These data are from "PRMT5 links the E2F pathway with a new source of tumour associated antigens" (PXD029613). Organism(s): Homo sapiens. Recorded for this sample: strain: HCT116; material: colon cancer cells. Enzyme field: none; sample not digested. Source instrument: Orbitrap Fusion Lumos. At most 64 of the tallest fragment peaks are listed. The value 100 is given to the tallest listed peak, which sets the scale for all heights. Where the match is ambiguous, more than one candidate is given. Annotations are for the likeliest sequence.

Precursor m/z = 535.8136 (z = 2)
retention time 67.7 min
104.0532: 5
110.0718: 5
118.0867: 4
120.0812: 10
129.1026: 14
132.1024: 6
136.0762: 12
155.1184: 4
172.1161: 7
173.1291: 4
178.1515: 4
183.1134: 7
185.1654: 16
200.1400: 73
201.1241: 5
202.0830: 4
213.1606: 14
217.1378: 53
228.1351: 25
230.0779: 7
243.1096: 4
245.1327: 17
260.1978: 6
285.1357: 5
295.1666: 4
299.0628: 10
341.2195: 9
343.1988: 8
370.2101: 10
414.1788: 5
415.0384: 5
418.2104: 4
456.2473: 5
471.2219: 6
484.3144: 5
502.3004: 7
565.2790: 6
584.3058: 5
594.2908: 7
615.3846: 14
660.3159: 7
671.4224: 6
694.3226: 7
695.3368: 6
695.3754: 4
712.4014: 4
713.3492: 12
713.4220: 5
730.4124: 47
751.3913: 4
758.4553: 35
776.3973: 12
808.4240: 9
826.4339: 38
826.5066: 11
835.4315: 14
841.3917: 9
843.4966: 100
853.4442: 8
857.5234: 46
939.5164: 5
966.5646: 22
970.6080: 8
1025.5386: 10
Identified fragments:
m/z 132.1024: y1 +L
m/z 260.1978: y2 +K
m/z 502.3004: y4 +NQ
m/z 615.3846: y5 +L
m/z 730.4124: y6 +D
m/z 843.4966: y7 +L
m/z 228.1351: b2 +NL
m/z 341.2195: b3 +L
m/z 456.2473: b4 +D
m/z 712.4014: y6-H2O
m/z 200.1400: a2
m/z 471.2219: int. DLNQ
Peptide call: NLLDLNQKL
Confidence: almost certain
Competing matches: none in contention
Modified residues: none
Error: -0.5 ppm
Matched intensity: 36%
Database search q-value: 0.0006
Source protein: Bridge-like lipid transfer protein family member 2 (BLTP2, Q14667)
Protein positions: 1850-1858
Taxon: Homo sapiens
Precursor neutral mass: 1069.613 Da
Stretches of unproven order: N1-L2, N6-Q7
Probable second peptide in the scan: NDFEFHVY (2+), giving b2 230.0779, y3 418.2104, y4 565.2790, y5 694.3226, y6 841.3917